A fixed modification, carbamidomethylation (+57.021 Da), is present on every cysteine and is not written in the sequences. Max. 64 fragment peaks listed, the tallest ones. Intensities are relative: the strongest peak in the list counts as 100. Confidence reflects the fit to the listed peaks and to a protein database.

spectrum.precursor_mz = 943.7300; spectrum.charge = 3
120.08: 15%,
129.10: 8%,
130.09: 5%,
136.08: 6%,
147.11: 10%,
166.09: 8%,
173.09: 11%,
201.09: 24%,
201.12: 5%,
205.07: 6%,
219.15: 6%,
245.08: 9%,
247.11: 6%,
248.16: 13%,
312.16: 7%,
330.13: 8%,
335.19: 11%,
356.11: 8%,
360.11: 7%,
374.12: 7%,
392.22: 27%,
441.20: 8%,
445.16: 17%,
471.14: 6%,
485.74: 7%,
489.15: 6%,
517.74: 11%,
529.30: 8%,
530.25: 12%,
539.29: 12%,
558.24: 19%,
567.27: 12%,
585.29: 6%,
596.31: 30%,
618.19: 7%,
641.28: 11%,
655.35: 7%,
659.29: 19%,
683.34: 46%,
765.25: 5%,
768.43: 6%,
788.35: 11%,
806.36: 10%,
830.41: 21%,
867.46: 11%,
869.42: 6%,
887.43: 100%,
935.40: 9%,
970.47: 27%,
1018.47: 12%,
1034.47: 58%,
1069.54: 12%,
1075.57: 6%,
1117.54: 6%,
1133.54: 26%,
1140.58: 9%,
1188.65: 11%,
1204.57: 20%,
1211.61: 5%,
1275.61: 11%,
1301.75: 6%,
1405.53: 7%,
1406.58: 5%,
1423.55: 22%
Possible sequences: {"AEEDLTFEEDDEMAAVM(+15.99)GFSGFGSTK": "99%"}
Mods: oxidation on M17
Error: +0.0 ppm
Intensity explained: 83%
Source protein: Zinc finger matrin-type protein 2 (ZMAT2, Q96NC0)
Protein positions: 171-196
Taxon: Homo sapiens
Order taken from the database: A1-E2, E9-E12
Fragment assignments: 887.43 is y9; 1034.47 is y10; 683.34 is y7; 596.31 is y6; 970.47 is y10-64; 392.22 is y4; 1133.54 is y11; 201.09 is b2; 1423.55 is b12; 830.41 is y8; 1204.57 is y12; 558.24 is b5; 659.29 is b6; 445.16 is b4; 120.08 is imm(F); 248.16 is y2; 567.27 is y11^2+; 530.25 is a5; 1069.54 is y11-64; 539.29 is y5; 788.35 is b7-18; 1275.61 is y13; 641.28 is b6-18; 335.19 is y3; 517.74 is y10^2+; 173.09 is a2; 806.36 is b7; 147.11 is y1; 245.08 is internal-ED; 935.40 is b8; 330.13 is b3; 129.10 is y1-18; 356.11 is internal-EED-18; 485.74 is y10-64^2+; 1405.53 is b12-18; 360.11 is internal-EDD; 374.12 is internal-EED; 247.11 is internal-VM(+15.99); 205.07 is internal-M(+15.99)G; 489.15 is internal-EEDD; 869.42 is y9-18; 130.09 is y1-17; 1211.61 is y13-64

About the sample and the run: Taxon: Homo sapiens. Protein cleavage by trypsin. MS2 fragmentation method: HCD.